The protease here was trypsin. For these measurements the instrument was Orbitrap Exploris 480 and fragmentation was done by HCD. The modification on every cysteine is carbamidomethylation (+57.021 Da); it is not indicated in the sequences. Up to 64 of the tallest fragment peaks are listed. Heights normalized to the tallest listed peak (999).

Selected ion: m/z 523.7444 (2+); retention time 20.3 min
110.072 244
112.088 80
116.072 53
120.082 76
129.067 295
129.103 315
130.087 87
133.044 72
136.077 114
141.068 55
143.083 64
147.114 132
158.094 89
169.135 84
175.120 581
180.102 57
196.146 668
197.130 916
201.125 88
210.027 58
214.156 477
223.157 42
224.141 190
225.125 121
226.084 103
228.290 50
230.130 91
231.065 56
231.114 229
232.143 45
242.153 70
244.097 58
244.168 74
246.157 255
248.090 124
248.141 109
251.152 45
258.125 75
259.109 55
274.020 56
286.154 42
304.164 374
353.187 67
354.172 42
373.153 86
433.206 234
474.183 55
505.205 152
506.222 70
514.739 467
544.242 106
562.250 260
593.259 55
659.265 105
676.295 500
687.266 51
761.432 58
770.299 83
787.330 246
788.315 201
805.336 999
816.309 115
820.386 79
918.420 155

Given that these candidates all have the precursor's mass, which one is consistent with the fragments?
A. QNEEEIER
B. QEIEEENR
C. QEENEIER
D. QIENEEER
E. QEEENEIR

D.

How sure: 0.99
Explained peaks: 805.336 is y6, 175.120 is y1, 676.295 is y5, 214.156 is a2, 514.739 is p-H2O^2, 304.164 is y2, 562.250 is y4, 787.330 is y6-H2O, 433.206 is y3, 788.315 is y6-NH3, 224.141 is b2-H2O, 918.420 is y7, 225.125 is b2-NH3, 544.242 is y4-H2O, 659.265 is y5-NH3, 226.084 is int(EN-H2O), 158.094 is y1-NH3, 112.088 is immonium R-NH3, 242.153 is b2, 353.187 is b3-H2O, 244.097 is int(EN), 354.172 is b3-NH3, 286.154 is y2-H2O